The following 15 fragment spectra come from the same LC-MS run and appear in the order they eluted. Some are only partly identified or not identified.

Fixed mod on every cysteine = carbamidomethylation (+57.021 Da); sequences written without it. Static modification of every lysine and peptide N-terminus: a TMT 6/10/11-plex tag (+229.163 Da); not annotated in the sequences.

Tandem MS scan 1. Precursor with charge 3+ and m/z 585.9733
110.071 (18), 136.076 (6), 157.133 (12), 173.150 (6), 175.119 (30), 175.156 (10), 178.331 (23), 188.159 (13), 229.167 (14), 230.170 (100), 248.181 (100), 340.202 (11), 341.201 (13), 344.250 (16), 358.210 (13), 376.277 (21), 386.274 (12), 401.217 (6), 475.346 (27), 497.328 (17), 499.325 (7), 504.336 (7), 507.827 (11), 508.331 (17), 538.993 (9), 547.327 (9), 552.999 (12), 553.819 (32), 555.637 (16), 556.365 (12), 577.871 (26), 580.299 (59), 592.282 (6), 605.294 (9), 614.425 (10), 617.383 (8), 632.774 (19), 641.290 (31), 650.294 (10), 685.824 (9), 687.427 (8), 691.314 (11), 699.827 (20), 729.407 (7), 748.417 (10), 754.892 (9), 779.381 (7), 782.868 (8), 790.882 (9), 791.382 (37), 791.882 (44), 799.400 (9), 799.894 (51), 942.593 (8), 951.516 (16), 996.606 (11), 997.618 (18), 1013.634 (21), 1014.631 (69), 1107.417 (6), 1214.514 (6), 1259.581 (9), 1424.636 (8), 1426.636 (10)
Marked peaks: nothing assigned
Top hit: unidentified

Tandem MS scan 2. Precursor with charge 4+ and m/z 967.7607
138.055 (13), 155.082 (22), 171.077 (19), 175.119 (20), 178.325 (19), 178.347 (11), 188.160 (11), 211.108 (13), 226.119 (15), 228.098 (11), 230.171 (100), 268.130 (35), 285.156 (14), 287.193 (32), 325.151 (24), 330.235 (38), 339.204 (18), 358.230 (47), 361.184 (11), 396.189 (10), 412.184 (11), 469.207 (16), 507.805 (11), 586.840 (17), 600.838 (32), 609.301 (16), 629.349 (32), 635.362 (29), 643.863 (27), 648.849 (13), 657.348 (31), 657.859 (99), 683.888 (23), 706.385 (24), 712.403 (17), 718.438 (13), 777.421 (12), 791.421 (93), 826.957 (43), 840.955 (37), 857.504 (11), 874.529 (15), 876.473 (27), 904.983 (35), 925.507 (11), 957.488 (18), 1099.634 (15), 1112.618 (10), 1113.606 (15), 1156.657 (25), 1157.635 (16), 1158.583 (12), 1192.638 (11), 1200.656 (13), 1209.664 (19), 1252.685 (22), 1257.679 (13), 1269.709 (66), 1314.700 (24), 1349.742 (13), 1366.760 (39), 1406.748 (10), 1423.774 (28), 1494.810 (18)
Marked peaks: 155.082 (internal GP); 171.077 (internal P(ox)G); 175.119 (y1); 211.108 (internal PP(ox)); 226.119 (internal PQ); 228.098 (internal P(ox)GG); 230.171 (tag ion); 268.130 (internal GPP(ox)); 285.156 (internal QGV); 287.193 (b1); 325.151 (internal GGPP(ox)); 330.235 (a2); 358.230 (b2); 361.184 (y3); 396.189 (internal P(ox)GPQ); 412.184 (internal PP(ox)GGS); 469.207 (internal PP(ox)GGSG); 507.805 (b6 2+); 600.838 (b8 2+); 629.349 (b9 2+); 635.362 (y10 2+); 648.849 (b10-H2O 2+); 657.348 (b5); 657.859 (b10 2+); 683.888 (y11 2+); 706.385 (b11 2+); 712.403 (y12 2+); 718.438 (y4); 791.421 (b13 2+); 840.955 (b14 2+); 857.504 (y6-NH3); 874.529 (y6); 876.473 (b15 2+); 904.983 (b16 2+); 925.507 (y18 2+); 1099.634 (y8); 1156.657 (y9); 1200.656 (b8); 1252.685 (y10-NH3); 1257.679 (b9); 1269.709 (y10); 1314.700 (b10); 1349.742 (y11-NH3); 1366.760 (y11); 1406.748 (y12-NH3); 1423.774 (y12); 1494.810 (y13)
Top hit: GAP(ox)GEKGEGGPP(ox)GVAGPP(ox)GGSGPAGPP(ox)GPQGVKGER (prob. 0.70); none of these (prob. 0.30)

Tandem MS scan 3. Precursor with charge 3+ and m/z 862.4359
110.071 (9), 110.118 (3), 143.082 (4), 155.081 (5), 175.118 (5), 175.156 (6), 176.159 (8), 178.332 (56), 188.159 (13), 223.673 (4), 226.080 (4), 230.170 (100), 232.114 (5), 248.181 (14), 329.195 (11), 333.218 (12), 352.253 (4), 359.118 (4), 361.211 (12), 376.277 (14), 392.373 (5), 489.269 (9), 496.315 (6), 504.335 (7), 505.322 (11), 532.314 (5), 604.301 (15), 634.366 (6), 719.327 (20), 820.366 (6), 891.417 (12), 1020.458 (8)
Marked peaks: 230.170 (tag ion); 333.218 (a1); 361.211 (b1); 376.277 (y1); 489.269 (b2); 496.315 (y4 2+); 505.322 (y2); 604.301 (b3); 634.366 (y3); 719.327 (b4); 820.366 (b5); 891.417 (b6); 1020.458 (b7)
Top hit: MQN(deam)DTAENETTEKEEK (prob. 0.98)
Calculated mass: 2584.2783 Da
Precursor error: +2.9 ppm
Cleavages seen: 11 of 15
Species: Homo sapiens

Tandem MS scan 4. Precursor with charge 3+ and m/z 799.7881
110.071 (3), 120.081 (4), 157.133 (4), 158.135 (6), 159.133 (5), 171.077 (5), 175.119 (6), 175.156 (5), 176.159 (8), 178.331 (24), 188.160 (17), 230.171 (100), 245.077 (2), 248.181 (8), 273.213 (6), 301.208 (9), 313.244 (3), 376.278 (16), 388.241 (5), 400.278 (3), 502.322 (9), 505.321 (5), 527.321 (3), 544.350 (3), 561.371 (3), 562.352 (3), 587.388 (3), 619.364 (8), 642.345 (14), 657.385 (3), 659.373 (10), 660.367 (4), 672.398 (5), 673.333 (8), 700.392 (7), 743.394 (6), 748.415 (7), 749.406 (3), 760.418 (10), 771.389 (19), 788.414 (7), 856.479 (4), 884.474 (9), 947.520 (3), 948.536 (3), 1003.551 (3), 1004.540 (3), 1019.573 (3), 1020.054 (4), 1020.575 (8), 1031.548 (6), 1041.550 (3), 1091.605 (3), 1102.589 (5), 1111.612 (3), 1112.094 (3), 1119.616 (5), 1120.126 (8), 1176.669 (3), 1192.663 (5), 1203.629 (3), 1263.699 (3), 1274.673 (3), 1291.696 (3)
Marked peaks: 120.081 (imm F); 230.171 (tag ion); 273.213 (a1); 301.208 (b1); 376.278 (y1); 388.241 (b2); 505.321 (y2); 527.321 (b3-NH3); 544.350 (b3); 619.364 (y3); 642.345 (b4-NH3); 659.373 (b4); 748.415 (y4); 760.418 (a5); 771.389 (b5-NH3); 788.414 (b5); 884.474 (b6-NH3); 1031.548 (b7-NH3); 1091.605 (a8); 1102.589 (b8-NH3); 1119.616 (b8); 1203.629 (b9-NH3); 1263.699 (a10); 1274.673 (b10-NH3); 1291.696 (b10)
Top hit: ASRDEIFATAKENEK as its M+1 isotope (prob. 0.99)
Calculated mass: 2395.3316 Da
Cleavages seen: 11 of 14
Species: Homo sapiens

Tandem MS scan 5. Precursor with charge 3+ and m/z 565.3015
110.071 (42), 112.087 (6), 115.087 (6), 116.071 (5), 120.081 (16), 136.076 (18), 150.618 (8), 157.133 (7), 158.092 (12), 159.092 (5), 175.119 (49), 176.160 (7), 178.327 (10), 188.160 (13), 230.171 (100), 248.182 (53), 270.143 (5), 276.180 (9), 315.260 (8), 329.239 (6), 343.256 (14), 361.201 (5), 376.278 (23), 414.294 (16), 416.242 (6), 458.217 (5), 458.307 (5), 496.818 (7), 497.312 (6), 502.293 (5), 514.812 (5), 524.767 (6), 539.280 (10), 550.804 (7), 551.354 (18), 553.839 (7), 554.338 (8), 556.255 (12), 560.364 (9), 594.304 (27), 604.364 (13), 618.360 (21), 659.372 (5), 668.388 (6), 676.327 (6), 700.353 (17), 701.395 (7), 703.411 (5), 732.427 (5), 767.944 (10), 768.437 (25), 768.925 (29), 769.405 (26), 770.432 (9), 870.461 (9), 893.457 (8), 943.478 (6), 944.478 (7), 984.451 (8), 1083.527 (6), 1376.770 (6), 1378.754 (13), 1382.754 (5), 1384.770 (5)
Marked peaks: 110.071 (imm H); 112.087 (imm R-NH3); 136.076 (imm Y); 158.092 (y1-NH3); 175.119 (y1); 230.171 (tag ion); 276.180 (b3 2+); 315.260 (a1); 343.256 (b1); 414.294 (b2); 550.804 (b8 2+); 551.354 (b3); 594.304 (y5); 676.327 (y12 2+); 893.457 (y8)
Top hit: IAHVELADAGQYR, carrying a sodium ion in place of a proton (+21.982 Da) at an undetermined site (prob. 0.90)
Species: Homo sapiens

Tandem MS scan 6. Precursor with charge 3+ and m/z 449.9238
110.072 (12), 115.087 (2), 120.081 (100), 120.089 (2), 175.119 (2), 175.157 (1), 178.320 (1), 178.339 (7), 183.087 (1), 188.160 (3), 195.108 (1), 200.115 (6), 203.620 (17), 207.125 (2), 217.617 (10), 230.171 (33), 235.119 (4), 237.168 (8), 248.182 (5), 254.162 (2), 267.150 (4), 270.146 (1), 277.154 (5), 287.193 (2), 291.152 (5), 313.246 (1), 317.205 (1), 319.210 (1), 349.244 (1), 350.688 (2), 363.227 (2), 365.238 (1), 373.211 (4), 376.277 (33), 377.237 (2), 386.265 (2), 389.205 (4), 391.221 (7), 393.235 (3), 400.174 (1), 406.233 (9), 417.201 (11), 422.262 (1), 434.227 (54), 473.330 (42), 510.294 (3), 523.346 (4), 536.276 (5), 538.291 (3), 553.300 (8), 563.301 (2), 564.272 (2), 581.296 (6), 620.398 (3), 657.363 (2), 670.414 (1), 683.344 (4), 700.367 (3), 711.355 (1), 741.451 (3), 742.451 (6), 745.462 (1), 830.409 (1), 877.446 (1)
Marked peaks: 230.171 (tag ion); 237.168 (y2 2+); 287.193 (b1); 376.277 (y1); 406.233 (a2); 434.227 (b2); 473.330 (y2); 741.451 (y5-H2O); 742.451 (y5-H2O isotope)
Top hit: GM(ox)PGQTGPK as its M+1 isotope (prob. 0.95)
Calculated mass: 1345.7430 Da
Cleavages seen: 4 of 8
Species: Homo sapiens

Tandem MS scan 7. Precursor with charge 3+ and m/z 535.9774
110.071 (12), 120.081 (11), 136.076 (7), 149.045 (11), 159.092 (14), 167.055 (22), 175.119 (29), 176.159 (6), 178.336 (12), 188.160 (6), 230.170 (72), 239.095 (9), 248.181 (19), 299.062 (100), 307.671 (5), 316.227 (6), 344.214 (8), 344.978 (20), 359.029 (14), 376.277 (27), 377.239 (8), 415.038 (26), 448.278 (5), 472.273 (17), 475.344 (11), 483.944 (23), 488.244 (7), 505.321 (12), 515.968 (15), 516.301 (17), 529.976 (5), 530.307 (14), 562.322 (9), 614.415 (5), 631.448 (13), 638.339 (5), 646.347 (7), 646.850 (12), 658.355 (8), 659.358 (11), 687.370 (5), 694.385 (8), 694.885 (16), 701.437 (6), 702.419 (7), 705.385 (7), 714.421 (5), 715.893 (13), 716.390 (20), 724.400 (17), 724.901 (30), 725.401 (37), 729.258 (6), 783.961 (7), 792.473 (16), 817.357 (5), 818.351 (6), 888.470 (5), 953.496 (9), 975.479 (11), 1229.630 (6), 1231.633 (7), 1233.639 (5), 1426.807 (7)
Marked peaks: 120.081 (imm F); 136.076 (imm Y); 175.119 (y1); 230.170 (tag ion); 316.227 (y3 2+); 377.239 (b1); 448.278 (b2); 529.976 (p-H2O 3+); 530.307 (p-NH3 3+); 562.322 (b3); 614.415 (y3-NH3); 631.448 (y3); 658.355 (b7-NH3 2+); 975.479 (b6)
Top hit: FANYIDKVR + a sodium ion in place of a proton (+21.982 Da) (site open) (prob. 0.40); none of these (prob. 0.60)

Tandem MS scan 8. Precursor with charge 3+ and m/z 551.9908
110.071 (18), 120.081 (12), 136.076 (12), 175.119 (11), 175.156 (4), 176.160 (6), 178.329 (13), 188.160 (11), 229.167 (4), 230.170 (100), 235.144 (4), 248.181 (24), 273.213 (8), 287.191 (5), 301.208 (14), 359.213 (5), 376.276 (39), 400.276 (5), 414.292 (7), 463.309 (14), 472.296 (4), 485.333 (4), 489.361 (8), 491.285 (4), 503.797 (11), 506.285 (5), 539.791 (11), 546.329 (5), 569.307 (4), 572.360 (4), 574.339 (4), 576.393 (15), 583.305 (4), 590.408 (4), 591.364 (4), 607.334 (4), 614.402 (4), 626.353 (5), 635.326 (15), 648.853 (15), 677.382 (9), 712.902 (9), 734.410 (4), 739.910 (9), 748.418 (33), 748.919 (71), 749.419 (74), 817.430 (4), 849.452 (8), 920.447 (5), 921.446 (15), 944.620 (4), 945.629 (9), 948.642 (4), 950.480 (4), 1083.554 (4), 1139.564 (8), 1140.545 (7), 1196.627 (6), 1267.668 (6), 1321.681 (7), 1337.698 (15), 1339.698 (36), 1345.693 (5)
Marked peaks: 230.170 (tag ion); 273.213 (a1); 301.208 (b1); 376.276 (y1); 414.292 (b2); 485.333 (b3); 489.361 (y2); 572.360 (b4); 576.393 (y3); 677.382 (y10 2+)
Top hit: ALASQLQDSLK and a sodium ion in place of a proton (+21.982 Da), position not fixed by the fragments (prob. 0.40); none of these (prob. 0.60)

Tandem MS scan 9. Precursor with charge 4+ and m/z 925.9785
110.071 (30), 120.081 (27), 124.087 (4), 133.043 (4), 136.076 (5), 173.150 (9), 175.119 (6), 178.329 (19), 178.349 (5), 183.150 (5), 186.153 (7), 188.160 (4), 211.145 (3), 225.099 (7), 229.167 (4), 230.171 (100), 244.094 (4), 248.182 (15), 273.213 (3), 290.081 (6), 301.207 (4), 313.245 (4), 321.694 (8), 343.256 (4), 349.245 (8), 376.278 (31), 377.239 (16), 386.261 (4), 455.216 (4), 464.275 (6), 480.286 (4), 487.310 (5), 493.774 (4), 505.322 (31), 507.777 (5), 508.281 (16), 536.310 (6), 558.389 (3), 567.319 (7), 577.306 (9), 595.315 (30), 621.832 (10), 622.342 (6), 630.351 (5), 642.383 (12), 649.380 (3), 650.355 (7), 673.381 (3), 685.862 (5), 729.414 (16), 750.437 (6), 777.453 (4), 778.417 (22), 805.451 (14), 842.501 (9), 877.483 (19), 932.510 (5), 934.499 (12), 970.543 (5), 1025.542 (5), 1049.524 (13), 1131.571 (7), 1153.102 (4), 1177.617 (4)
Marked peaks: 110.071 (imm H); 120.081 (imm F); 133.043 (imm C(cam)); 183.150 (internal PL-CO); 211.145 (internal PL); 225.099 (internal SH); 230.171 (tag ion); 244.094 (internal DQ); 290.081 (internal CE); 321.694 (y3 2+); 349.245 (a1); 376.278 (y1); 377.239 (b1); 455.216 (internal PLED); 480.286 (a2); 487.310 (y2-H2O); 505.322 (y2); 508.281 (b2); 558.389 (internal TVK); 567.319 (a3); 577.306 (b3-H2O); 595.315 (b3); 642.383 (y3); 729.414 (y4); 777.453 (a5); 805.451 (b5); 842.501 (y5); 932.510 (b12 2+); 934.499 (b6); 1025.542 (b14 2+); 1049.524 (b7); 1131.571 (y7); 1153.102 (b17-H2O 2+)
Top hit: FMSPLEDQTVKEGETATFVCELSHEK as its M+1 isotope (prob. 0.99)
Calculated mass: 3698.8780 Da
Cleavages seen: 14 of 25
Species: Homo sapiens

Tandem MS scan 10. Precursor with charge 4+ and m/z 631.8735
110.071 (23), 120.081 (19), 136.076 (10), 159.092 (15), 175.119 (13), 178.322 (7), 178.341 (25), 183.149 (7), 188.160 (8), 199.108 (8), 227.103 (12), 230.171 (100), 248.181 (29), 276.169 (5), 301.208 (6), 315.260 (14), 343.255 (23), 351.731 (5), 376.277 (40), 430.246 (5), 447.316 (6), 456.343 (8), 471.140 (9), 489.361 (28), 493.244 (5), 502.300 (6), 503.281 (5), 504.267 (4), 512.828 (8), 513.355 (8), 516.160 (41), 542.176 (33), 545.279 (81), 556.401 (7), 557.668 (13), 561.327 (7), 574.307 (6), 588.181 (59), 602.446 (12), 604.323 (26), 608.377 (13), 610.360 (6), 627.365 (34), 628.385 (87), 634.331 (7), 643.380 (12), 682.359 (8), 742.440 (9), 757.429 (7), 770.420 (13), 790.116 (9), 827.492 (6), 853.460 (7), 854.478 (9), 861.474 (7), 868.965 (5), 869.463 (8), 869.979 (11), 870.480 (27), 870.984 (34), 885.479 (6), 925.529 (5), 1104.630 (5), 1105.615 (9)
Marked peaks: 110.071 (imm H); 230.171 (tag ion); 315.260 (a1); 343.255 (b1); 376.277 (y1); 456.343 (b2); 489.361 (y2); 513.355 (b3); 557.668 (y12 3+); 602.446 (y3); 627.365 (p-H2O 4+); 628.385 (b4); 827.492 (y12-NH3 2+); 854.478 (b6); 925.529 (b7)
Top hit: ILGDPEALRDLLNNHILK with a sodium ion in place of a proton (+21.982 Da) (unlocalised) (prob. 0.90)
Species: Homo sapiens

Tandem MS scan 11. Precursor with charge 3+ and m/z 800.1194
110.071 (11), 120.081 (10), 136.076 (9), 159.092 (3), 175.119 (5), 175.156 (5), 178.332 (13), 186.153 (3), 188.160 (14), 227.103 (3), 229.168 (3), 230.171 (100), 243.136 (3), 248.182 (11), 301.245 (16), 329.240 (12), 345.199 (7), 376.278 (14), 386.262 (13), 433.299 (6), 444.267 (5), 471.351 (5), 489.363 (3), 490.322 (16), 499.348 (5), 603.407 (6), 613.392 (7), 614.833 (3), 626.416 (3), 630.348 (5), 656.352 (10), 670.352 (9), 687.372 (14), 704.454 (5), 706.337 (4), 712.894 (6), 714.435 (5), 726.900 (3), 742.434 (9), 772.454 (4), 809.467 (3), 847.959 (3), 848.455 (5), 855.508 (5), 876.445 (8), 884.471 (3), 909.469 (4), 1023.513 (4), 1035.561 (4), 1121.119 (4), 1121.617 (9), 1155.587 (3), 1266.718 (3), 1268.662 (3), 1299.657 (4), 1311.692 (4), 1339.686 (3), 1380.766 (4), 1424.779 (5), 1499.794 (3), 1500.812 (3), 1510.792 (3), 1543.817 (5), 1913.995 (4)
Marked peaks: nothing assigned
Top hit: unassigned

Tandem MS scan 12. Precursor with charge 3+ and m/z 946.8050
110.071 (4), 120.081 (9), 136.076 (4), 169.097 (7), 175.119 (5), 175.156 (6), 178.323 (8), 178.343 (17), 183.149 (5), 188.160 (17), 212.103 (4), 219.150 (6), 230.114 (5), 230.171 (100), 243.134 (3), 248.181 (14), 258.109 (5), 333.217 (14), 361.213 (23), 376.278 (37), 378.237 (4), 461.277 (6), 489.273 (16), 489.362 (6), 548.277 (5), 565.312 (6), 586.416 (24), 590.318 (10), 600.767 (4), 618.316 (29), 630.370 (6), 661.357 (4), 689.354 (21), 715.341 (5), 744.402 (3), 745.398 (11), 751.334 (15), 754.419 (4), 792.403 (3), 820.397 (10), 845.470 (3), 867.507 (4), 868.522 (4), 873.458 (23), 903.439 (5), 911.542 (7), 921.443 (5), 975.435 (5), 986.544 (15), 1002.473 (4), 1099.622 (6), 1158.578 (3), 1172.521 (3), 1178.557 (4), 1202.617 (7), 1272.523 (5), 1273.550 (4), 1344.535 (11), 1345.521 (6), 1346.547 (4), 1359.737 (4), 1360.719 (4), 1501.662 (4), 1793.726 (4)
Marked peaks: 120.081 (imm F); 230.171 (tag ion); 333.217 (a1); 361.213 (b1); 376.278 (y1); 461.277 (a2); 489.273 (b2); 489.362 (y2); 586.416 (y3); 590.318 (a3); 618.316 (b3); 661.357 (a4); 689.354 (b4); 792.403 (a5); 820.397 (b5); 903.439 (b6-H2O); 921.443 (b6); 1178.557 (b8); 1359.737 (y10)
Top hit: MQEAMTQEVSDVFSDTTTPIK plus a sodium ion in place of a proton (+21.982 Da), site not determined (prob. 0.90)
Species: Homo sapiens

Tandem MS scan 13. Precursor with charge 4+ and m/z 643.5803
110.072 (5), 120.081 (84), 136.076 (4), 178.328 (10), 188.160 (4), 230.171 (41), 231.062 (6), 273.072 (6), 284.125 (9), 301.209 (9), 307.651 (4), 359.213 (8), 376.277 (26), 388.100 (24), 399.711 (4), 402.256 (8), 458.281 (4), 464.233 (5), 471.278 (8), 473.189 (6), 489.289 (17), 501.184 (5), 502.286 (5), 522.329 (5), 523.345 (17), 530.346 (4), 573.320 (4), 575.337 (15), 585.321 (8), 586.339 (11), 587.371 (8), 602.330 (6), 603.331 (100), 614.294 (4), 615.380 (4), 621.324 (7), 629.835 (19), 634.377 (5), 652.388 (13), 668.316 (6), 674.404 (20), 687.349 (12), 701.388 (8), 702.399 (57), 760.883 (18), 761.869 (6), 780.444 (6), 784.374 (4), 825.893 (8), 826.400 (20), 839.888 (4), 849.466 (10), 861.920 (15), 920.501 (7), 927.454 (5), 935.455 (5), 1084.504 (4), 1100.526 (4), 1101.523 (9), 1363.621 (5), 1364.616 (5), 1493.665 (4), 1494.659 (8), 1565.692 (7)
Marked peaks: 120.081 (imm F); 230.171 (tag ion); 301.209 (b1); 376.277 (y1); 402.256 (b2); 471.278 (b3-H2O); 489.289 (b3); 523.345 (y2); 575.337 (a4); 585.321 (b4-H2O); 603.331 (b4); 634.377 (y3-H2O); 652.388 (y3); 674.404 (a5); 687.349 (y9 2+); 702.399 (b5); 760.883 (y10 2+); 780.444 (y4); 826.400 (y11 2+); 849.466 (b6); 861.920 (y12 2+); 920.501 (b7); 935.455 (y13 2+)
Top hit: ATSNVFAMFDQSQIQEFK plus a sodium ion in place of a proton (+21.982 Da), site not determined (prob. 0.90)

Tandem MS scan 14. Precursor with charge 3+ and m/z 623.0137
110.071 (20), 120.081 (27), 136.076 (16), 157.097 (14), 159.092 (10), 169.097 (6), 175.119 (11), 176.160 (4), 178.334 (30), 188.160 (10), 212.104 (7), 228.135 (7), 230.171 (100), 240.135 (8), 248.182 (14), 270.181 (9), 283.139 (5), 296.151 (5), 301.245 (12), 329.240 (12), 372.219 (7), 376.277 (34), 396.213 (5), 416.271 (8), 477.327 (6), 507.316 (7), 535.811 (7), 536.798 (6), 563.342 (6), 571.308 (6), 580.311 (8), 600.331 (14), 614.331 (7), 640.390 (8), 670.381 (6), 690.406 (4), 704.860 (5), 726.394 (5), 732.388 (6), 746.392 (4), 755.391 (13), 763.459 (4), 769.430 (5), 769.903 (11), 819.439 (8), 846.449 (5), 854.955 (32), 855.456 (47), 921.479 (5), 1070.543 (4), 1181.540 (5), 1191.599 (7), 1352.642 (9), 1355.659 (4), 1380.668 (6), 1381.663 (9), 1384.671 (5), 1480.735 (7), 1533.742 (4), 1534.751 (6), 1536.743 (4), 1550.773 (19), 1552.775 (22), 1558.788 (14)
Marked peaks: 120.081 (imm F); 136.076 (imm Y); 230.171 (tag ion); 301.245 (a1); 329.240 (b1); 376.277 (y1); 416.271 (b2); 477.327 (y2); 563.342 (b3); 640.390 (y3); 726.394 (y10 2+); 763.459 (b5); 769.430 (y4); 769.903 (y11 2+)
Top hit: VSFLSALEEYTK and a sodium ion in place of a proton (+21.982 Da), position not fixed by the fragments (prob. 0.90)
Species: Homo sapiens

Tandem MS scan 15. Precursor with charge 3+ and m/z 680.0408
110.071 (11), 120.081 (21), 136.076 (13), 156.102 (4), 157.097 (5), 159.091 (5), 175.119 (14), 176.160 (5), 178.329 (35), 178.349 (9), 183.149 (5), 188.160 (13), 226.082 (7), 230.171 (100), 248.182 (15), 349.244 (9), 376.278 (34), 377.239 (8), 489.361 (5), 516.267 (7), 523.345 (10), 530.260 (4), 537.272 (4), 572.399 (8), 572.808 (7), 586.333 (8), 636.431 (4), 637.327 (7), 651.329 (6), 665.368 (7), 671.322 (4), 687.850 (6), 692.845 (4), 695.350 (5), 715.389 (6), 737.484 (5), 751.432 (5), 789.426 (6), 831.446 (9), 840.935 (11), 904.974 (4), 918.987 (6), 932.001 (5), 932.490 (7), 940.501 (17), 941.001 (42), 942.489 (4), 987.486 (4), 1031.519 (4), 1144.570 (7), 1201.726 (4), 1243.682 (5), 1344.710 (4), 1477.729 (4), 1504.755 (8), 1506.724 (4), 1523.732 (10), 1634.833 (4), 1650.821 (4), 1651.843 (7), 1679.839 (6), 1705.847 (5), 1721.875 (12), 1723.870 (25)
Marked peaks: 120.081 (imm F); 230.171 (tag ion); 349.244 (a1); 376.278 (y1); 377.239 (b1); 523.345 (y2); 537.272 (b2); 636.431 (y3); 695.350 (b4); 737.484 (y4); 751.432 (y11 2+); 831.446 (y12 2+)
Top hit: FCTGLTQIETLFK + a sodium ion in place of a proton (+21.982 Da) (site open) (prob. 0.90)
Species: Homo sapiens

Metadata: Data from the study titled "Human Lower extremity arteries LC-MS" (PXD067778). The sample analysed here came from Homo sapiens. Sample details: material: lower extremity artery. Digestion was done with trypsin. Mass spectrometer TripleTOF 5600, fragmentation HCD.